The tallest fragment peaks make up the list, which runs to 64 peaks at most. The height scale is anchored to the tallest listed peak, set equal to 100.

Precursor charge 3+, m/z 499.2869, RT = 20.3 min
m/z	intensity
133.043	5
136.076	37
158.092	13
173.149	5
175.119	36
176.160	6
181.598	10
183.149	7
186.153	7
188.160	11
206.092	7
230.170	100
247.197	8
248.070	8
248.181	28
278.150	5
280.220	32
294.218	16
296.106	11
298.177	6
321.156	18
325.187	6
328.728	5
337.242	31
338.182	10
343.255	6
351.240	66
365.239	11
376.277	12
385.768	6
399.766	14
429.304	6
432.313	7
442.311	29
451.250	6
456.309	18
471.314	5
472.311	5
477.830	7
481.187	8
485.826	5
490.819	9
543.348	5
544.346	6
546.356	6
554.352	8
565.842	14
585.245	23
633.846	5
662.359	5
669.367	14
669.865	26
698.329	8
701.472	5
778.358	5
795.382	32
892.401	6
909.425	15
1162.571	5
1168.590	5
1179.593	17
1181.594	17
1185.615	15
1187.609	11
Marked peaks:
  133.043 imm. C(cam)
  136.076 imm. Y
  158.092 y1-NH3
  175.119 y1
  230.170 whole tag
  294.218 b1(2+)
  298.177 internal-PLS
  321.156 y2-NH3
  325.187 internal-NPL
  338.182 y2
  351.240 b2(2+)
  399.766 b3(2+)
  456.309 b4(2+)
  481.187 y3-NH3
  490.819 b5-H2O(2+)
  585.245 y4
  698.329 y5
  701.472 b2
  778.358 y6-NH3
  795.382 y6
  892.401 y7-NH3
  909.425 y7
First choice: [TMT6plex]-K[TMT6plex]NPLSC[Carbamidomethyl]YR
Estimated probability: 99%
Close rivals: nothing close
Modified residues: a TMT 6/10/11-plex tag on the N-terminus, a TMT 6/10/11-plex tag on K1 and carbamidomethylation on C6 | Molecular formula: C60[13C]8H112N16[15N]2O17S | Precursor error: +0.4 ppm | Share of listed intensity explained: 50% | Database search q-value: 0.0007 | From protein: Afamin (Afm, P36953) | Location: 388-395 | Taxon: Rattus norvegicus | Observed mass: 1494.839 Da | Order not shown by the fragments: S5-C6

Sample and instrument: The sample comes from Rattus norvegicus. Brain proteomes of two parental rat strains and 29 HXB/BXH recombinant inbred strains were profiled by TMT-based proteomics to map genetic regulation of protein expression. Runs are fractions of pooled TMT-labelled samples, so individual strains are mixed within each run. Sample details: material: whole brain. For digestion, trypsin was used. Spectra from Orbitrap Fusion, fragmentation method HCD.